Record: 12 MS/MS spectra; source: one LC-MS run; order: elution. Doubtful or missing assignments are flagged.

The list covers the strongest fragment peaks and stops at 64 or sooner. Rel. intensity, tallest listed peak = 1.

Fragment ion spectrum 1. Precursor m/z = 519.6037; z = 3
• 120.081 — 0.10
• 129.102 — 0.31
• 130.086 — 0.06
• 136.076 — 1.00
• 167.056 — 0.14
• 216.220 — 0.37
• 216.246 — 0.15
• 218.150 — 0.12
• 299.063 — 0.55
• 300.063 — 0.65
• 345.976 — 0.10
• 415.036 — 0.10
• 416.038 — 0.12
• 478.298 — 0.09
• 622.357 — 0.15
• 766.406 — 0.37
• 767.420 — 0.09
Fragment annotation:
- y2, 218.150
- y4, 478.298
- y6, 622.357
- y8, 766.406
- y1-H2O, 129.102
- y1-NH3, 130.086
- imm F, 120.081
- imm Y, 136.076
Likeliest peptide: EKLQEYGSGSFIAK
Confidence in the match: 90%

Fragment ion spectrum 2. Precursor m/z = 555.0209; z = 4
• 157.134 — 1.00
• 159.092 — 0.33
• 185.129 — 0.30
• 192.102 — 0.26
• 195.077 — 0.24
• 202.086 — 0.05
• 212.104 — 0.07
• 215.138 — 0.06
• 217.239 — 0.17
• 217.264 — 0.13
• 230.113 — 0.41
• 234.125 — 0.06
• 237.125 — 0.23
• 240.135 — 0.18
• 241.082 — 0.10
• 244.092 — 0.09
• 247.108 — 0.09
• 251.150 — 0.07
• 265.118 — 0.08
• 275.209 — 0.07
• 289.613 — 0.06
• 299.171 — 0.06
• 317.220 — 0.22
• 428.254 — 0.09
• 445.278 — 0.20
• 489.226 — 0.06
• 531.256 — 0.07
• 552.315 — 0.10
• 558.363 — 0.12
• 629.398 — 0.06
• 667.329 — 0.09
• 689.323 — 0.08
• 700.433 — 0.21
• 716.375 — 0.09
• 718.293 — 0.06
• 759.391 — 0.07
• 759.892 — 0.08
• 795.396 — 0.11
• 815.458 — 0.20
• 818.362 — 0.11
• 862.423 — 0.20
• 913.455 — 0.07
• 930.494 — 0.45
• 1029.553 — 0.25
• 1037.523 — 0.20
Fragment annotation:
- y2, 275.209
- y4, 552.315
- y5, 667.329
- y6, 795.396
- y8, 1037.523
- y14^2+, 862.423
- b2, 230.113
- b2-H2O, 212.104
Likeliest peptide: TQYTSDQDLKELQDNYKK
Confidence in the match: 90%

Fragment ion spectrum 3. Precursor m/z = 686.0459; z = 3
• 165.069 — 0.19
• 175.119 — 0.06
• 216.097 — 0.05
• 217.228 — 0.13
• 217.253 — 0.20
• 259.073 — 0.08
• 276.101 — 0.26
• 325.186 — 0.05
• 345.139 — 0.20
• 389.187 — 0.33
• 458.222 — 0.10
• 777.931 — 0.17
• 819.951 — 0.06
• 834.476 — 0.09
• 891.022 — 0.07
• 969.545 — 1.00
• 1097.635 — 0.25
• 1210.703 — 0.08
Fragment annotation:
- y1, 175.119
- y9, 969.545
- y10, 1097.635
- y11, 1210.703
- y14^2+, 777.931
- y15^2+, 834.476
- y16^2+, 891.022
- b2, 276.101
- b3, 389.187
- b2-NH3, 259.073
- b3-CH4SO, 325.186
- internal SQ, 216.097
- internal SQE, 345.139
- internal ISQE, 458.222
Likeliest peptide: M[+15.9949]QIISQEIKPGQQLATVR
Confidence in the match: 90%

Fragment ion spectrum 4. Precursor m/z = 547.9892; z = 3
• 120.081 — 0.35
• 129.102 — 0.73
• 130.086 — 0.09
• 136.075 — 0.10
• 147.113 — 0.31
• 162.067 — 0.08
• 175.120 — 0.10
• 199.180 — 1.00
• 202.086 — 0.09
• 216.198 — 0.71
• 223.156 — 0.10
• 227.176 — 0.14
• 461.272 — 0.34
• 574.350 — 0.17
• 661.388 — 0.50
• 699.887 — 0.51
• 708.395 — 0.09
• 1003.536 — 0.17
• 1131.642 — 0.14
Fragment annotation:
- y1, 147.113
- y4, 461.272
- y5, 574.350
- y6, 661.388
- y9, 1003.536
- y10, 1131.642
- y13^2+, 708.395
- b2, 227.176
- y1-H2O, 129.102
- y1-NH3, 130.086
- y13-NH3^2+, 699.887
- a2, 199.180
Likeliest peptide: ILQGVKDNLSLTNVK
Confidence in the match: 99%

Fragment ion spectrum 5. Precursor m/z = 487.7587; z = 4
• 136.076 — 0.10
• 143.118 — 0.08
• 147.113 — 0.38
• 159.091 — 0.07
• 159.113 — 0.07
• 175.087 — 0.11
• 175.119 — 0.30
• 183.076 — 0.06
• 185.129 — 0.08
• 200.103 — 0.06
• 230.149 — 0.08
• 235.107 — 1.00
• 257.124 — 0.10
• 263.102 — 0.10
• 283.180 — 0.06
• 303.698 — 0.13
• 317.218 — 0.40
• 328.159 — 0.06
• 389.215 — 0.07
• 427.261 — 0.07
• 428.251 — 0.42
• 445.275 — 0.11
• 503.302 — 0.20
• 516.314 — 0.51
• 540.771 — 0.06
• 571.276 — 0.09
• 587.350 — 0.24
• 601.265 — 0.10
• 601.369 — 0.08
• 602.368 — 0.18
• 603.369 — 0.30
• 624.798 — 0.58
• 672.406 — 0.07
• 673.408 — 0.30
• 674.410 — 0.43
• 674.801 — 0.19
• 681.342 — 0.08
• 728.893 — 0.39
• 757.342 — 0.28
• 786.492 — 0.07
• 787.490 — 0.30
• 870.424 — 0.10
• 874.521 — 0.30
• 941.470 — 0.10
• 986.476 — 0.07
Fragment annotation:
- y1, 147.113
- y3, 317.218
- y3^2+, 159.113
- y4, 445.275
- y5, 516.314
- y6, 587.350
- y14^2+, 728.893
- b2, 263.102
- b11^2+, 624.798
- b12^2+, 681.342
- y4-NH3, 428.251
- a2, 235.107
- internal AI, 185.129
- internal AQ, 200.103
- internal TK, 230.149
- internal AQG, 257.124
- internal AAQG, 328.159
Likeliest peptide: DFTKADAIRDDLAAQGIK
Confidence in the match: 90%

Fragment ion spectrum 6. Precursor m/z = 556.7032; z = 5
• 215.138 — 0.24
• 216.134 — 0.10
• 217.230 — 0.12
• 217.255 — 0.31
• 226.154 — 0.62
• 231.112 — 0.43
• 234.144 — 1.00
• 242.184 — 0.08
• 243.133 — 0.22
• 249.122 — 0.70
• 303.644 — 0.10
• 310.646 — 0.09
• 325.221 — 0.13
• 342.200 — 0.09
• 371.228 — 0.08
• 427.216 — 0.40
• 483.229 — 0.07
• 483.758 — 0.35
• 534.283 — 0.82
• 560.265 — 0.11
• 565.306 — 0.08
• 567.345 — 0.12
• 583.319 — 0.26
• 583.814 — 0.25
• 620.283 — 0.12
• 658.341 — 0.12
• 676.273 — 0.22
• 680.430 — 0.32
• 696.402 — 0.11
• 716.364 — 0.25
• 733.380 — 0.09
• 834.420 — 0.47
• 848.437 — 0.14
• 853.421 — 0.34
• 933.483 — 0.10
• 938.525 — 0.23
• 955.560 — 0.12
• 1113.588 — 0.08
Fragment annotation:
- y2, 234.144
- y5, 560.265
- y6, 716.364
- y7, 853.421
- y7^2+, 427.216
- y8^2+, 483.758
- y9^2+, 534.283
- y10^2+, 583.814
- y15^2+, 848.437
- y2-H2O, 216.134
- b5-H2O, 583.319
- b6-H2O, 696.402
- b8-H2O, 938.525
- a2, 249.122
- internal TL, 215.138
- internal PK, 226.154
- internal IK, 242.184
- internal IE, 243.133
- internal PKV, 325.221
- internal VIE, 342.200
- internal EIK, 371.228
- internal RPND, 483.229
- internal PKVIE, 567.345
- internal PKVIEI, 680.430
Likeliest peptide: EFPKVIEIKIEGTEVTLHRPNDSK
Confidence in the match: 90%

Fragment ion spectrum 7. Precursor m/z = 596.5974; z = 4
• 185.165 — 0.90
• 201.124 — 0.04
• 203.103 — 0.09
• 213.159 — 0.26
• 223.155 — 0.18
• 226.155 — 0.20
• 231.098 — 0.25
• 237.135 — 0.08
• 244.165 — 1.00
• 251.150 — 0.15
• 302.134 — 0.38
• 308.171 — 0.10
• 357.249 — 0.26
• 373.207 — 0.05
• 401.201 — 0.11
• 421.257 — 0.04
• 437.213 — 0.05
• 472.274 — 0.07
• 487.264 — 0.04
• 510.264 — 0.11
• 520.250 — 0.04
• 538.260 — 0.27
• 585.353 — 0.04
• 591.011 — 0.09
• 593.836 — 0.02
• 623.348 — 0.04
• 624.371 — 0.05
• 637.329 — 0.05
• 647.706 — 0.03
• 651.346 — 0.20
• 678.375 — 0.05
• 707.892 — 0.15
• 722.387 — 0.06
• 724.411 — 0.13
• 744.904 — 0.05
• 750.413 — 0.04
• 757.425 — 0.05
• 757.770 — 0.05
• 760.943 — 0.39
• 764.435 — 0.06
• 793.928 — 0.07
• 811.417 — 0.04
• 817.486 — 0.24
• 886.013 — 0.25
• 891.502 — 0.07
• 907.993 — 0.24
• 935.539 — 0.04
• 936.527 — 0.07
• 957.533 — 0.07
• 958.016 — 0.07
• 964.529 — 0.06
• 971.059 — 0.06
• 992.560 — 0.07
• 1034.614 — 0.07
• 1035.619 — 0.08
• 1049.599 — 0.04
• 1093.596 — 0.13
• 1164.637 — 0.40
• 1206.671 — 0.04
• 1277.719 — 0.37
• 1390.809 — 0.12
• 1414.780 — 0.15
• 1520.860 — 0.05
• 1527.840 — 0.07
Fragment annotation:
- y2, 244.165
- y3, 357.249
- y4, 472.274
- y5, 585.353
- y10, 1034.614
- y12^2+, 624.371
- y15, 1520.860
- y15^2+, 760.943
- y16^2+, 817.486
- y17^2+, 886.013
- y17^3+, 591.011
- y18^2+, 935.539
- y19^2+, 971.059
- y19^3+, 647.706
- y21^3+, 724.411
- y22^3+, 757.425
- b2, 213.159
- b7, 750.413
- y2-H2O, 226.155
- b18-NH3^2+, 891.502
- a2, 185.165
- internal VT, 201.124
- internal TT, 203.103
- internal HI-CO, 223.155
- internal TE, 231.098
- internal VH, 237.135
- internal HI, 251.150
- internal TEA, 302.134
- internal AVH, 308.171
- internal VTEA, 401.201
- internal AVHI, 421.257
- internal EAVH, 437.213
- y10 isotope, 1035.619
Likeliest peptide: IVTEAVHIATTGRPGPVVIDLPK
Confidence in the match: 99%

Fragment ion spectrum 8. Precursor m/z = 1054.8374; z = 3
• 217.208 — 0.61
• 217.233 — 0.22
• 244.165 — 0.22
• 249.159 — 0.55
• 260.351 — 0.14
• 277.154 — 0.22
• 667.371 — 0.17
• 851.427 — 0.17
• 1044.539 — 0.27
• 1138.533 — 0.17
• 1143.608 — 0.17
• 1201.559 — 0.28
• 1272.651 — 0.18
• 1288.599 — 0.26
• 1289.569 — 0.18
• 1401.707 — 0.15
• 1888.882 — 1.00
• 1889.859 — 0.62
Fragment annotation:
- y6, 667.371
- y9, 1044.539
- y10, 1143.608
- y11, 1272.651
- y12, 1401.707
- y17, 1888.882
- b2, 277.154
- a2, 249.159
Likeliest peptide: IYEPASGAELGSVPAMSTEEVDYVYASAKK
Confidence in the match: 60%

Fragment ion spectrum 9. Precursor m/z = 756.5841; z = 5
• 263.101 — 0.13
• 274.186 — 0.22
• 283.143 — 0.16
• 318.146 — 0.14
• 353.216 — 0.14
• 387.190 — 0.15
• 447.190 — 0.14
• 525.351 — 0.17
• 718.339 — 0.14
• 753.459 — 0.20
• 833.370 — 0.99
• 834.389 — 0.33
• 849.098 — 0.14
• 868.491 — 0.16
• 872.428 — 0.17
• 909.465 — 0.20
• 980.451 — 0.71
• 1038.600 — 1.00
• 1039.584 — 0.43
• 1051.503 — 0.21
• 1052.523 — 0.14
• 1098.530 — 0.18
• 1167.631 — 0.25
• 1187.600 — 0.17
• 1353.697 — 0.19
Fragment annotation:
- y4, 525.351
- y6, 753.459
- y7, 868.491
- y9, 1038.600
- y10, 1167.631
- y11, 1353.697
- y21^2+, 1187.600
- b3, 318.146
- b4, 447.190
- b7, 718.339
- b8, 833.370
- b9, 980.451
- internal DF, 263.101
- internal VETG, 387.190
Likeliest peptide: AM[+15.9949]VETGIDFLAAGIGNIHGPYPANWEGLDLDHLKK
Confidence in the match: 90%

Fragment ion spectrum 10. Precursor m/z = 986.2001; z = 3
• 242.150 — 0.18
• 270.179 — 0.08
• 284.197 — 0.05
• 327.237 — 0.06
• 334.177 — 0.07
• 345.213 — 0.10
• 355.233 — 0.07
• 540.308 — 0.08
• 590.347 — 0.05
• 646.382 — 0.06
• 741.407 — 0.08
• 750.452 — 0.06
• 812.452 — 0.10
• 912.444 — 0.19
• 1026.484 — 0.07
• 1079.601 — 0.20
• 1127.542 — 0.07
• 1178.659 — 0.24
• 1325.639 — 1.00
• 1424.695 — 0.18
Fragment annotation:
- y8, 912.444
- y9, 1026.484
- y10, 1127.542
- y12, 1325.639
- y13, 1424.695
- b8, 741.407
- b9, 812.452
- b12, 1079.601
- b13, 1178.659
- internal LAG, 242.150
- internal LGV, 270.179
- internal LAGI, 355.233
Likeliest peptide: VAGSIEIAAPLGVLAGIVPTTNPTSTTMFK
Confidence in the match: 90%

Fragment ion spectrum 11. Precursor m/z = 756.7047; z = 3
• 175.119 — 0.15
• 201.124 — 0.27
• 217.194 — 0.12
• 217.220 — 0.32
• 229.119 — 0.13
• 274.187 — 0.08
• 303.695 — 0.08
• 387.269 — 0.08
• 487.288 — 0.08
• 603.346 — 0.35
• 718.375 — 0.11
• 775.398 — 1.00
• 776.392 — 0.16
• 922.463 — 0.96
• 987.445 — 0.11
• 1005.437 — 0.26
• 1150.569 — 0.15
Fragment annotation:
- y1, 175.119
- y2, 274.187
- y3, 387.269
- y5, 603.346
- y6, 718.375
- y7, 775.398
- y8, 922.463
- y10, 1150.569
- b10, 1005.437
- b10-H2O, 987.445
- internal ID-CO, 201.124
- internal ID, 229.119
Likeliest peptide: ALGFSGDDEIIDIFGDSELVR
Confidence in the match: 90%

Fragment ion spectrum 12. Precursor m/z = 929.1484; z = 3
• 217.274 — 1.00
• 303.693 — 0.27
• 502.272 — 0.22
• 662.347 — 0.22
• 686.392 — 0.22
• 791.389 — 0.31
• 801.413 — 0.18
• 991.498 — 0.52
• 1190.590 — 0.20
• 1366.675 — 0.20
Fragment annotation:
- y6, 662.347
- y7, 791.389
- y9, 991.498
- y11, 1190.590
Likeliest peptide: EALEFDLVHELSIVAQSIEASLSER
Confidence in the match: 60%

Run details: organism=Streptococcus mutans serotype C. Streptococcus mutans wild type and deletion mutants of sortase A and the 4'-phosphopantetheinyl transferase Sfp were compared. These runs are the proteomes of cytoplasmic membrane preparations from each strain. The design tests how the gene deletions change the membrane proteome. Bligh and Dyer protein extraction, trypsin/Lys-C digestion, nanoLC on C18 with a 260 min gradient, Q Exactive HF Orbitrap, label-free, data-dependent acquisition. Sample conditions: material: cytoplasmic membrane; medium: Terleckyj defined medium; genotype: sfp deletion. Digestion protease: trypsin. The instrument was Q Exactive HF.